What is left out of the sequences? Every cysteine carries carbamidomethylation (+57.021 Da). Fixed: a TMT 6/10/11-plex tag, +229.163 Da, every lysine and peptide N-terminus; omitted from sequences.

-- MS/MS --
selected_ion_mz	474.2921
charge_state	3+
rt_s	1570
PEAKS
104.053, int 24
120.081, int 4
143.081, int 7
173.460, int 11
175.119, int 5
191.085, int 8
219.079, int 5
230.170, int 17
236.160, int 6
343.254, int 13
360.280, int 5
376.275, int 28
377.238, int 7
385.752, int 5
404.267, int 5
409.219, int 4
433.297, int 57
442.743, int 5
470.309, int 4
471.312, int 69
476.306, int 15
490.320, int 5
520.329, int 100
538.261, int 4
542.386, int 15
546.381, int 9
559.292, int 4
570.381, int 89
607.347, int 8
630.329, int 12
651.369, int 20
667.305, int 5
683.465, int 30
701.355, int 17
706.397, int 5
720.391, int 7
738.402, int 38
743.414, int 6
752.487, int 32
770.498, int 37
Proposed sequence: IQVLSMSGK, secure
Precursor error: +1.4 ppm
Explained intensity: 79%
Cleavages seen: 8 of 8
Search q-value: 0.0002
Protein's organism: Homo sapiens
Residues whose order the peaks leave open: none
Labelled peaks:
  520.329 y3
  570.381 b3
  471.312 b2
  433.297 y2
  738.402 y5
  770.498 b5
  752.487 b5-H2O
  683.465 b4
  376.275 y1
  104.053 immonium M
  651.369 y4
  230.170 tag ion
  542.386 a3
  343.254 b1
  191.085 internal SM-CO
  720.391 y5-H2O
  219.079 internal SM

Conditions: Sample organism: Homo sapiens. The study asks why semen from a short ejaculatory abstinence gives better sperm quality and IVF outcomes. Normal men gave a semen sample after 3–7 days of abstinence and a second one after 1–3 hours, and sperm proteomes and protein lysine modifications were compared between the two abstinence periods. Sample conditions: material: sperm from semen; clinical group: normal. Protease: trypsin. MS instrument: Orbitrap Fusion | fragmentation: HCD.